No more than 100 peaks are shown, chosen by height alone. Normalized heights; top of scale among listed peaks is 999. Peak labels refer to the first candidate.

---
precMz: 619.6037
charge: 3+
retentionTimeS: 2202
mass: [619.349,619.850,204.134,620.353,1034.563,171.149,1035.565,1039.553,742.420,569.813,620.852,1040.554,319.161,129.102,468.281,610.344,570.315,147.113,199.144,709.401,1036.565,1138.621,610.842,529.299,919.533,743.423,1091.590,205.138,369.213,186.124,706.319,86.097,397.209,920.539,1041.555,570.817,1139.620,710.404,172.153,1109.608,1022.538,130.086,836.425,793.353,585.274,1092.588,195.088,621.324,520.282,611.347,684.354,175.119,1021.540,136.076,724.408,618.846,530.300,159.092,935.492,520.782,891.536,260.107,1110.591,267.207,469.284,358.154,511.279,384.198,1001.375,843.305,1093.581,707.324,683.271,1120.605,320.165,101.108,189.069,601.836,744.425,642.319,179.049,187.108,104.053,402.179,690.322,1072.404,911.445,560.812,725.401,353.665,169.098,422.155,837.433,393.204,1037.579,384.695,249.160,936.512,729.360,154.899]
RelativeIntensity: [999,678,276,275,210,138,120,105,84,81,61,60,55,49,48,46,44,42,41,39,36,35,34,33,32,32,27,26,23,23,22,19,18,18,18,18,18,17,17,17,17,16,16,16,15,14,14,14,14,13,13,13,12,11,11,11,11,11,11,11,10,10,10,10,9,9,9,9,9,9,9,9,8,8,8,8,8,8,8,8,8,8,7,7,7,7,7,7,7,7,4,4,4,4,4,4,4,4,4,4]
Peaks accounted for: 86.10 [immonium L/I], 101.11 [immonium K], 104.05 [immonium M], 129.10 [y1-H2O], 130.09 [y1-NH3], 136.08 [immonium Y], 147.11 [y1], 195.09 [b2], 358.15 [b3], 384.20 [b7-H2O++], 393.20 [b7++], 422.16 [y6++], 585.27 [b5], 683.27 [y5], 684.35 [b6], 843.31 [y6], 1001.38 [y8], 1072.40 [y9]
Leading candidate: GHYLNVTAGTC(cam)EEM(ox)MK, 0.50; or GHYLNVTAGTC(cam)EEMM(ox)K, 0.40
Localization is not certain.
Source protein: Ribulose bisphosphate carboxylase large chain (cbbL, P54205)
Organism: Synechocystis sp.

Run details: organism=Synechocystis sp. PCC 6803 substr. GT-S. Recorded for this sample: treatment: BS3 chemical cross-linking. The digest was prepared with trypsin. Instrument | Q Exactive HF.